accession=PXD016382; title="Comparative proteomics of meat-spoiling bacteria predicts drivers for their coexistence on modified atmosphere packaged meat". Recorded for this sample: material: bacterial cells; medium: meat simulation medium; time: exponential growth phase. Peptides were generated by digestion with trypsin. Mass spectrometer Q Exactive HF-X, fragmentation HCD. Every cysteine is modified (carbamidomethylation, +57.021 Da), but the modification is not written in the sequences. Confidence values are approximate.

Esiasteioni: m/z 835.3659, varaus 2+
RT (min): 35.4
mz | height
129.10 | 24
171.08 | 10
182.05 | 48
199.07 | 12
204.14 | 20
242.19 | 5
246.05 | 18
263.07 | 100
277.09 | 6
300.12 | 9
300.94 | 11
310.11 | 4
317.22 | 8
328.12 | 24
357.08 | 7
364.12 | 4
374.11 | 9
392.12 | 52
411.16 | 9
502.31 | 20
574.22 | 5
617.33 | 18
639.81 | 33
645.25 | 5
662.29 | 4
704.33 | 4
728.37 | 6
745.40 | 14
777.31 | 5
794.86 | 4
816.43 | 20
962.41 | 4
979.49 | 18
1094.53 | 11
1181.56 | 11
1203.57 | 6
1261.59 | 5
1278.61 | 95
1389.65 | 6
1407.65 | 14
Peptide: DM(ox)EPSDYAQN(deam)GQLKG (confidence 99%)
Mods: oxidation on M2 and deamidation on N10
Molecular formula: C68H104N18O29S
Explained intensity: 76%
From protein: 2-hydroxymuconate tautomerase (RAK27_09540, A0AAW9K2D1)
Order not shown by the fragments: D1-M2, G11-Q12, K14-G15
Fragment matches:
204.14: y2+
317.22: y3+
502.31: y5+
617.33: y6+
745.40: y7+
816.43: y8+
979.49: y9+
1094.53: y10+
1181.56: y11+
1278.61: y12+
639.81: y12++
1407.65: y13+
704.33: y13++
263.07: b2+
392.12: b3+
728.37: y7-NH3+
1261.59: y12-NH3+
1389.65: y13-H2O+
199.07: b2-CH4SO+
328.12: b3-CH4SO+
374.11: b3-H2O+
364.12: a3+
242.19: int LK
277.09: int M(ox)E
300.12: int PSD